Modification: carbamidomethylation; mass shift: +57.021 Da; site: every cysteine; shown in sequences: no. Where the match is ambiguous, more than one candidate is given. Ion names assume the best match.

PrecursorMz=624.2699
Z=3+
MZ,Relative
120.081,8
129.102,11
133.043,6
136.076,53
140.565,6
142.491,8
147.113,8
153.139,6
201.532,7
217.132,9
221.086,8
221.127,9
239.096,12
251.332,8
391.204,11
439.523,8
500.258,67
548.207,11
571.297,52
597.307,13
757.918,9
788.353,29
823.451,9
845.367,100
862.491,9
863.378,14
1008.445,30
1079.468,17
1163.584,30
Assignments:
120.081 F immonium
133.043 C(cam) immonium
136.076 Y immonium
500.258 y5
548.207 b5
571.297 y6
788.353 y8
845.367 y9
863.378 b8
1008.445 y10
1079.468 y11
Peptide call: TASCQPFAYGGCAGGPNR
Estimated confidence: 90%
Modifications: only the fixed ones; Molecular formula: C77H115N25O26S2; Theoretical neutral mass: 1869.7887 Da; Error: -0.4 ppm; Intensity explained: 68%; Bonds covered: 7 of 17; Protein: Hemolin (LOC113507179, A0A7E5WY89); Measured neutral mass: 1869.788 Da

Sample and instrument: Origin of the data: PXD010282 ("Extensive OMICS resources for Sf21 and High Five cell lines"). Species listed for the study: Spodoptera frugiperda and Trichoplusia ni. Sample details: strain: High Five; material: cells; extract: tryptic peptides, high pH reversed-phase prefractionated; method: MaxQuant Andromeda peak list, HCD FTMS. Protein digestion was performed with trypsin. These are deconvoluted peaks, so an ion of higher charge, the precursor included, can appear at its 1+ m/z.